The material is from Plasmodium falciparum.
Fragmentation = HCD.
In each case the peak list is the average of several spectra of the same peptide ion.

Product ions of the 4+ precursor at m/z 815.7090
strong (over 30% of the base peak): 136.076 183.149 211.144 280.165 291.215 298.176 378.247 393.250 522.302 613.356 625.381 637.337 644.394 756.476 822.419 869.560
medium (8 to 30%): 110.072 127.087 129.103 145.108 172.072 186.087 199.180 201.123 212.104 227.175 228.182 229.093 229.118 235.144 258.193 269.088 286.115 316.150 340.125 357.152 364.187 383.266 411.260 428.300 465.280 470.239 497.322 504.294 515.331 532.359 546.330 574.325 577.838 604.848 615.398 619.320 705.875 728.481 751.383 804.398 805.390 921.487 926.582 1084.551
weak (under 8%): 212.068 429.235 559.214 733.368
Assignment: (+144.10)-ILGSQIIGNNASDLILPLSIYVANNGSSK(+144.10)
Reliability: 0.90
Runners-up: none found
Order taken from the database: L2-G3, Q5-I6, N9-N25
Peak labels:
- Imm-Y, 136.08
- cleaved tag, 145.11
- internal GN, 172.07
- internal LP-CO, 183.15
- internal NA, 186.09
- internal II-CO, 199.18
- internal LS, 201.12
- internal LP, 211.14
- internal II, 227.18
- internal NN, 229.09
- internal DL, 229.12
- b1, 258.19
- internal PLS-H2O, 280.17
- internal GNN, 286.12
- y1, 291.22
- internal PLS, 298.18
- internal SDL, 316.15
- internal GNNA, 357.15
- internal SIY, 364.19
- y2, 378.25
- internal LPLS, 411.26
- b3, 428.30
- internal SDLI, 429.24
- y3, 465.28
- b4-H2O, 497.32
- y4-H2O, 504.29
- b4, 515.33
- y4, 522.30
- internal PLSIY, 574.33
- y5-NH3, 619.32
- b5-H2O, 625.38
- a6, 728.48
- y6-NH3, 733.37
- b6, 756.48
- y7-NH3, 804.40
- y7-NH3 isotope, 805.39
- b7, 869.56
- b8, 926.58